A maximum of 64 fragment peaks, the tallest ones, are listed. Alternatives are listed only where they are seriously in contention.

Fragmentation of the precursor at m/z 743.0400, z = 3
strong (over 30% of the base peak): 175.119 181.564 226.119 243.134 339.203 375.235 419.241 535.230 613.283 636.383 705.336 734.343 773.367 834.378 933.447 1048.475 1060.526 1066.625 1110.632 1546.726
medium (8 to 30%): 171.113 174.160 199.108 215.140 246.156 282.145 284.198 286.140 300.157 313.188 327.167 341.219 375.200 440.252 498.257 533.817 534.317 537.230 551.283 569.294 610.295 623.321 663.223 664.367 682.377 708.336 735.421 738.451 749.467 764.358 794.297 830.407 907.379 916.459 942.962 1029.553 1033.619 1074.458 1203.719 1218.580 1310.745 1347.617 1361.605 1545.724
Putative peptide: IETPQLPTEK(ac)DVEK(ac)C(cam)EAR
Chance of being right: 90%
Explained intensity: 44%
Bonds covered: 13 of 17
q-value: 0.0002
Measured neutral mass: 2226.098 Da
Fragment ions:
y6 834.38
y8 1048.48
y5 705.34
y7 933.45
y1 175.12
y12^2 773.37
b2 243.13
internal PQL 339.20
y12 13C 1546.73
y4 535.23
internal PTEK(ac)D 613.28
y12 1545.72
y9 1218.58
b6 682.38
y2 246.16
b5 569.29
internal PTEK(ac) 498.26
b5-H2O 551.28
b6-H2O 664.37
y12-H2O^2 764.36
a2 215.14
internal TPQL 440.25
y3 375.20
y10 1347.62
internal TPQ 327.17

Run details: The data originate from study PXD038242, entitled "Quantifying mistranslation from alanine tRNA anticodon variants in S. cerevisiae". Biological source: Saccharomyces cerevisiae. Recorded for this sample: material: cells; medium: medium lacking leucine and uracil. The proteins underwent trypsin digestion. Recorded with HCD fragmentation (instrument: Orbitrap Eclipse).